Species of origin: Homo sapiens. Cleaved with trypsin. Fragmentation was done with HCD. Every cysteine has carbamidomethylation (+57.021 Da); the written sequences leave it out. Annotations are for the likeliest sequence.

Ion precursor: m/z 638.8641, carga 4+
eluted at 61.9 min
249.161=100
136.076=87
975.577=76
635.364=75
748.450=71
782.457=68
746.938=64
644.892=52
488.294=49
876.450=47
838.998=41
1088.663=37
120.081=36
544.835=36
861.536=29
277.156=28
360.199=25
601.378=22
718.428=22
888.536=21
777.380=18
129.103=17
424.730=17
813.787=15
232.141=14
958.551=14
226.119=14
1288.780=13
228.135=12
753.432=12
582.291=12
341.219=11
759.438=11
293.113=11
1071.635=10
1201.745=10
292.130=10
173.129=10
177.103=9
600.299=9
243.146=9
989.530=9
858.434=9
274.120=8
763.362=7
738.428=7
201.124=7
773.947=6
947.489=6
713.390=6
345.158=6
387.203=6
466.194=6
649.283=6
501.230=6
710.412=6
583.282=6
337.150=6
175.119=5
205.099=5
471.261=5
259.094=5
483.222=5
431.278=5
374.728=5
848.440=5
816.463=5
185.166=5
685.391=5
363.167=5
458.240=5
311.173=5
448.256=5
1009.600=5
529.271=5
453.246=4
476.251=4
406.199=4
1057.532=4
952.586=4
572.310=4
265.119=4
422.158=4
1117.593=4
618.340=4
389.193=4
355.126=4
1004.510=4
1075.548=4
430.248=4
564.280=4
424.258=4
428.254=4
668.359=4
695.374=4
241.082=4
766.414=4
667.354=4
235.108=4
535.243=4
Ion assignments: 120.081 = imm(F); 136.076 = imm(Y); 173.129 = int(SL-CO); 175.119 = y1; 177.103 = int(GF-CO); 201.124 = int(SL); 205.099 = int(GF); 228.135 = int(LN); 232.141 = y2; 235.108 = int(FS); 241.082 = int(EE-H2O); 243.146 = int(NK); 249.161 = a2; 259.094 = int(EE); 265.119 = int(YE-CO); 274.120 = int(GFS-H2O); 277.156 = b2; 292.130 = int(GFS); 293.113 = int(YE); 341.219 = int(LLN); 360.199 = y3; 363.167 = int(AGFS); 374.728 = y6++; 389.193 = b6++; 406.199 = b3; 422.158 = int(YEE); 428.254 = int(SLLN); 471.261 = int(ENKV); 488.294 = y4; 501.230 = int(EENK); 535.243 = b4; 544.835 = y9++; 601.378 = y10++; 618.340 = y5-NH3; 635.364 = y5; 644.892 = y11++; 649.283 = b5; 718.428 = y12++; 738.428 = y13-NH3++; 746.938 = y13++; 748.450 = y6; 759.438 = y20+++; 773.947 = y14-NH3++; 777.380 = b6; 782.457 = y14++; 813.787 = y21+++; 838.998 = y15++; 858.434 = b7-H2O; 861.536 = y7; 876.450 = b7; 888.536 = y16++; 952.586 = y17++; 958.551 = y8-NH3; 975.577 = y8; 989.530 = b8; 1009.600 = y18++; 1071.635 = y9-NH3; 1088.663 = y9; 1117.593 = b10; 1201.745 = y10; 1288.780 = y11
Proposed peptides:
#1 LYEENKVIAGFSLLNLLFKQGR: high
Chemical formula: C119H190N30O32; Calculated monoisotopic mass: 2551.4162 Da; Error: +4.3 ppm; Explained intensity: 84%; Backbone bonds with an ion: 21 of 21; From protein: Synaptic vesicle membrane protein VAT-1 homolog-like (VAT1L, Q9HCJ6); Precursor neutral mass: 2551.427 Da